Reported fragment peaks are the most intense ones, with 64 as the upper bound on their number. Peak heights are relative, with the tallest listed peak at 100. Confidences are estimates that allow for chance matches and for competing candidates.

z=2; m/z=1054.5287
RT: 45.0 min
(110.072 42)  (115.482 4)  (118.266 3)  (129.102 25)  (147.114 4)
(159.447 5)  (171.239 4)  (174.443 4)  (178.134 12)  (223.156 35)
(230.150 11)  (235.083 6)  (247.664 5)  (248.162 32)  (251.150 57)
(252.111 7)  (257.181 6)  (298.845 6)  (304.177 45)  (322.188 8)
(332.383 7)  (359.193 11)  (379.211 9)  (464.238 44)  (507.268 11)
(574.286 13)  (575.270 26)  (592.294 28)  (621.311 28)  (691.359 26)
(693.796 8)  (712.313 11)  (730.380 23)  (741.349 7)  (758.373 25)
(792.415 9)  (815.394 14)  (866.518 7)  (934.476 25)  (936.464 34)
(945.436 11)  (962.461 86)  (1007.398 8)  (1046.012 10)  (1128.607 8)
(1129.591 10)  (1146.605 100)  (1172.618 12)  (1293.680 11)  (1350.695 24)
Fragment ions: 147.114: y(1) | 248.162: y(2) | 464.238: y(4) | 592.294: y(5) | 691.359: y(6) | 792.415: y(7) | 936.464: y(9) | 1146.605: y(11) | 1293.680: y(12) | 1350.695: y(13) | 251.150: b(2) | 322.188: b(3) | 379.211: b(4) | 507.268: b(5) | 621.311: b(6) | 758.373: b(7) | 815.394: b(8) | 962.461: b(9) | 1172.618: b(11) | 129.102: y(1)-H2O | 230.150: y(2)-H2O | 359.193: y(3)-H2O | 574.286: y(5)-H2O | 575.270: y(5)-NH3 | 1128.607: y(11)-H2O | 1129.591: y(11)-NH3 | 304.177: b(3)-H2O | 741.349: b(7)-NH3 | 945.436: b(9)-NH3 | 223.156: a(2) | 730.380: a(7) | 1046.012: prec-NH3++ | 252.111: int. NH | 110.072: imm H
Best match: HLAGQNHGFPLGSTVQSETK, firm
Molecular formula: C91H142N28O30; Precursor mass error: -0.9 ppm; Explained intensity: 87%; From protein: Guanylate-binding protein 6 (GBP6, Q6ZN66); Organism: Homo sapiens; Measured neutral mass: 2107.043 Da

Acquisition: Sample organism: Homo sapiens. Fragmentation was carried out by HCD.